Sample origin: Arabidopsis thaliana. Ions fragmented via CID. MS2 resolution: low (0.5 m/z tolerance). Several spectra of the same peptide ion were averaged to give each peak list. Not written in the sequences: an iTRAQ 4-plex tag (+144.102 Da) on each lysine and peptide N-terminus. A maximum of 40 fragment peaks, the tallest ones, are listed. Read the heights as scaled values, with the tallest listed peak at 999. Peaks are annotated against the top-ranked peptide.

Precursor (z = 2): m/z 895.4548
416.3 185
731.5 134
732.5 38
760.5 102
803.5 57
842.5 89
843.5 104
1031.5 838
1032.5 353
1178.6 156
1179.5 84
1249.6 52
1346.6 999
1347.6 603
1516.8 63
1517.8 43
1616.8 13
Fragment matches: 803.5 [y7] | 1031.5 [y9] | 1178.6 [y10] | 1249.6 [y11] | 1346.6 [y12] | 1516.8 [y14] | 416.3 [a3] | 731.5 [a6] | 1032.5 [y9 isotope] | 1179.5 [y10 isotope] | 1347.6 [y12 isotope] | 1517.8 [y14 isotope]
Leading candidate: EGLPAFPMGNIDQTR [0.90]
Elemental formula: C75[13C]3H124N21[15N]O24S; Theoretical neutral mass: 1788.8951 Da; Intensity explained: 91%; Bond coverage: 6 of 14; From protein: Ketol-acid reductoisomerase, chloroplastic (At3g58610, Q05758); Protein positions: 420-434; Taxon: Arabidopsis thaliana; Order not shown by the fragments: G2-L3, P7-M8, G9-R15